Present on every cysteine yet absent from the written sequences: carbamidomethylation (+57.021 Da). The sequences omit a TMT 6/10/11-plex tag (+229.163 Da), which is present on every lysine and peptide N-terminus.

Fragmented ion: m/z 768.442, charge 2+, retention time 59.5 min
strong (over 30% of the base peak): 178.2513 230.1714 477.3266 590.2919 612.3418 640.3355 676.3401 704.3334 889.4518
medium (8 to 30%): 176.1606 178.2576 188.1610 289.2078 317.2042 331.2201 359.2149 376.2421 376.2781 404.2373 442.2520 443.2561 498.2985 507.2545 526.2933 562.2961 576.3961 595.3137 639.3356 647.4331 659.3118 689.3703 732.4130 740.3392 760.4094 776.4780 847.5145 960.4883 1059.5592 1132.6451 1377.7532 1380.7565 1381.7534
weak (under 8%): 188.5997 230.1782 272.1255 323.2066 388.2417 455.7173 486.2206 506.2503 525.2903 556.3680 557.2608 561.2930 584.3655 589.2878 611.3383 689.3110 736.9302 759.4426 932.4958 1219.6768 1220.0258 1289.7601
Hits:
1. SSPSTAEAVTK 0.99
Intensity explained: 37%
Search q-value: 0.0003
Protein: Prephenate dehydratase (pheA, B8G013)
Residues: 134-144
Observed mass: 1534.869 Da
Interpreted peaks:
230.1714 → tag ion
272.1255 → int. SPS
289.2078 → a1
317.2042 → b1
376.2421 → a2
376.2781 → y1
404.2373 → b2
477.3266 → y2
486.2206 → int. PSTAE
557.2608 → int. PSTAEA
576.3961 → y3
647.4331 → y4
689.3703 → b5
732.4130 → a6
759.4426 → precursor-H2O 2+
760.4094 → b6
776.4780 → y5
847.5145 → y6
889.4518 → b7
932.4958 → a8
960.4883 → b8
1059.5592 → b9
1132.6451 → y9
1219.6768 → y10

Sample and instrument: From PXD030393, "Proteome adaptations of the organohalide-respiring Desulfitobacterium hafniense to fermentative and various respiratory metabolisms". The sample originates from Desulfitobacterium hafniense DCB-2. Conditions of this sample: strain: DCB-2; material: cells; extract: OFF-Gel peptide fraction; fraction: 07. The protein sample was treated with trypsin for digestion. The peptide ions were fragmented by HCD; the mass spectrometer was Orbitrap Fusion Lumos.